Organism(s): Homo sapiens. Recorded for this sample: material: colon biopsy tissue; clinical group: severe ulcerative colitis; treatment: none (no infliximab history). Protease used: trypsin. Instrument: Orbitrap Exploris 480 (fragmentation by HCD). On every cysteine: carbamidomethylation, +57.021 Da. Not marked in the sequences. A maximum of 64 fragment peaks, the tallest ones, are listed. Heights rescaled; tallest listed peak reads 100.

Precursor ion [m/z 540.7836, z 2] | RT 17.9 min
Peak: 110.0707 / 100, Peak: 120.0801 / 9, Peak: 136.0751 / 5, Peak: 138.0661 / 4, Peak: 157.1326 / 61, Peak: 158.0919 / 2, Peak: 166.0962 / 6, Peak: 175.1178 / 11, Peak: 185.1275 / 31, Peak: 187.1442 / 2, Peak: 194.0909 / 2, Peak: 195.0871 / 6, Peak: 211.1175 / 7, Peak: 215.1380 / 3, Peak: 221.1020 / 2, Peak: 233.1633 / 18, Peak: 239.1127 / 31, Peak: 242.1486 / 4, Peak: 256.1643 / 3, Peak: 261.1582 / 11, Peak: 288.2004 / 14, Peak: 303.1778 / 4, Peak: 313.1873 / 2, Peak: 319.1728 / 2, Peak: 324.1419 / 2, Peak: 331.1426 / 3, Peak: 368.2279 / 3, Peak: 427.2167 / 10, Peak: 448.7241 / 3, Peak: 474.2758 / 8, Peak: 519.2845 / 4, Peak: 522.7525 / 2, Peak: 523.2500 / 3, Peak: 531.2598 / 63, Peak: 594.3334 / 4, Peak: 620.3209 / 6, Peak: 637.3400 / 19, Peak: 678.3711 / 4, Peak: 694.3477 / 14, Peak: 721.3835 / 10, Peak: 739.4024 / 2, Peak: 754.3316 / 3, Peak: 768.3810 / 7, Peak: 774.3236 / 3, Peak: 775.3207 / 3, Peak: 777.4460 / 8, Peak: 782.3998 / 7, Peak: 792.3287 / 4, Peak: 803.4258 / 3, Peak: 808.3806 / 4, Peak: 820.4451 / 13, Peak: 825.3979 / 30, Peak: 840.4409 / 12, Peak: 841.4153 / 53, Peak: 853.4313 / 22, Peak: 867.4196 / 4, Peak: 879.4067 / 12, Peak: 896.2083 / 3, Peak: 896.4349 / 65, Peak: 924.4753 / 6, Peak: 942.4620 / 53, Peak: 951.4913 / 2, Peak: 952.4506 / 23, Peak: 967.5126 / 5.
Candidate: AIAGMYK[Carbamyl]QR
Chance of being right: 0.90
Mods: carbamylation on K7; Molecular formula: C46H77N15O13S; Theoretical neutral mass: 1079.5546 Da; Explained intensity: 32%; Cleavages seen: 7 of 8; Protein match: Protein PRRC1 (PRRC1, Q96M27); Location: 431-439; Organism: Homo sapiens; Stretches of unproven order: A1-I2
Identified fragments:
136.0751 imm(Y)
157.1326 a2
158.0919 y1-NH3
175.1178 y1
185.1275 b2
242.1486 internal-IAG
256.1643 b3
303.1778 y2
313.1873 b4
319.1728 y4++
448.7241 y7++
474.2758 y3
637.3400 y4
768.3810 y5
808.3806 y6-NH3
825.3979 y6
879.4067 y7-NH3
896.4349 y7